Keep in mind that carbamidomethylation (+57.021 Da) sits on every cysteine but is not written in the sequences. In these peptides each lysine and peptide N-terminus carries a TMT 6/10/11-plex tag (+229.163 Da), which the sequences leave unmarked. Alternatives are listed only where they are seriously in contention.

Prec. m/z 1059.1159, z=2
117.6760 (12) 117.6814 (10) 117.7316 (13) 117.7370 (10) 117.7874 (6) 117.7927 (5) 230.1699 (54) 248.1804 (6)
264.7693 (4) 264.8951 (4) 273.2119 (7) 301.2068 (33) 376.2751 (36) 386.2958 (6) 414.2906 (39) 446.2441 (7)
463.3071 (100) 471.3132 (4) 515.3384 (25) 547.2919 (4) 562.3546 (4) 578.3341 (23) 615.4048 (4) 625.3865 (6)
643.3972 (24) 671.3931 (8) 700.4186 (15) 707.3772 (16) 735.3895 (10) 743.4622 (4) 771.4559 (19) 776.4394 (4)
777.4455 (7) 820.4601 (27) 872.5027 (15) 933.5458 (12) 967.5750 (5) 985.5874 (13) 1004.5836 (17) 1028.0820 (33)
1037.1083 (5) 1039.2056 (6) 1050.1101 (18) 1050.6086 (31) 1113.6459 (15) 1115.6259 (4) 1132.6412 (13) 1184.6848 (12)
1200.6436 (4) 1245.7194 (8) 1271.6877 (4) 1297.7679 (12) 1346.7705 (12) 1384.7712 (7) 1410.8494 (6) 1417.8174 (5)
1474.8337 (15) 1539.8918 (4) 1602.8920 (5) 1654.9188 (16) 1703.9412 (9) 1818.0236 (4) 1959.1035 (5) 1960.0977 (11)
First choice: ALTQGATLQAILEDSK
Match probability: 0.99
Other possibilities: none found
Molecular formula: C87[13C]8H163N21[15N]2O30
Intensity explained: 77%
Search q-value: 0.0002
Source protein: Type I-E CRISPR-associated protein Cas7/Cse4/CasC (cas7e, A0ABX6ND85)
Species: Oceanidesulfovibrio marinus
Precursor neutral mass: 2116.217 Da
Residues the ladder does not order: none
Fragment annotation:
463.3071 y2
230.1699 intact tag
414.2906 b2
376.2751 y1
301.2068 b1
1050.6086 p-NH3^2
820.4601 y5
515.3384 b3
643.3972 b4
578.3341 y3
771.4559 b6
1050.1101 p-H2O^2
1004.5836 y7
707.3772 y4
1654.9188 b14
872.5027 b7
1113.6459 b9
1474.8337 y12
700.4186 b5
1132.6412 y8
985.5874 b8
1184.6848 b10
1297.7679 b11
933.5458 y6
1346.7705 y10
1703.9412 y14
1245.7194 y9
273.2119 a1
386.2958 a2
1410.8494 b12
625.3865 b4-H2O
1417.8174 y11
1602.8920 y13
967.5750 b8-H2O
1539.8918 b13
615.4048 a4
743.4622 a6

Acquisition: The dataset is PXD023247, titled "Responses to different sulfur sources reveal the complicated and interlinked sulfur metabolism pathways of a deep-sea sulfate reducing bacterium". The biological source of the sample is Oceanidesulfovibrio marinus. A sulfate-reducing bacterium isolated from deep-sea cold seep sediment was grown in sulfate-reducing medium with different added sulfur sources (sulfate, thiosulfate, sulfite, sulfide) or incubated in situ at a cold seep versus the laboratory, and its proteome was compared by TMT-labelled quantitative proteomics. The runs are high-pH reverse-phase fractions of a pooled TMT-labelled peptide mixture. Recorded for this sample: run type: fraction series; strain: CS1; material: cells. Proteins were digested with trypsin. Precursors were fragmented using HCD; instrument: Q Exactive Plus.